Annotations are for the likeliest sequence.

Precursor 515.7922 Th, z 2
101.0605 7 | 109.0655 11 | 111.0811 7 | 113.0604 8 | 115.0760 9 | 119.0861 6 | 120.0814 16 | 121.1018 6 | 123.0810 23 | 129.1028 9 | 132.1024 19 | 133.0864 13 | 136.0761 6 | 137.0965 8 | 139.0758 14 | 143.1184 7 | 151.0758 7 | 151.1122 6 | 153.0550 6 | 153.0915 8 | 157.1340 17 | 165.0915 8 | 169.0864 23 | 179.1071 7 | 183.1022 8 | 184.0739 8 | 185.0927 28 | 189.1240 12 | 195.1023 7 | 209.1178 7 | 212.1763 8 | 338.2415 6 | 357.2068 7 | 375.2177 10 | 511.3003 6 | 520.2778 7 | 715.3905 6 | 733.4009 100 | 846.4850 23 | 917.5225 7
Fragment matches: y1 +L = 132.1024 | y2 +G = 189.1240 | y5 +PFS = 520.2778 | y7 +GR = 733.4009 | y8 +L = 846.4850 | y9 +A = 917.5225 | b2 +(ac)-AA = 185.0927 | b5 +LGR = 511.3003 | y7-H2O = 715.3905 | immonium F = 120.0814
Candidates:
* (ac)-AALGRPFSGL, very high
Modified residues: acetylation on the N-terminus; Theoretical neutral mass: 1029.5607 Da; Share of listed intensity explained: 45%; Bonds covered: 6 of 9; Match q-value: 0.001; Source protein: Coiled-coil domain-containing protein 117 (Ccdc117, Q6PB51); Organism: Mus musculus; Neutral mass: 1029.570 Da; Stretches of unproven order: G4-R5, P6-S8

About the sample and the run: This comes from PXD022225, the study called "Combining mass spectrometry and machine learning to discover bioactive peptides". Sample source (organism): Mus musculus. Experimental condition: material: brain; strain: C57BL/KS; genotype: Lepr db/+; health: lean control; time: age 15 weeks. Prep note: protease digestion skipped. Precursor fragmentation: HCD.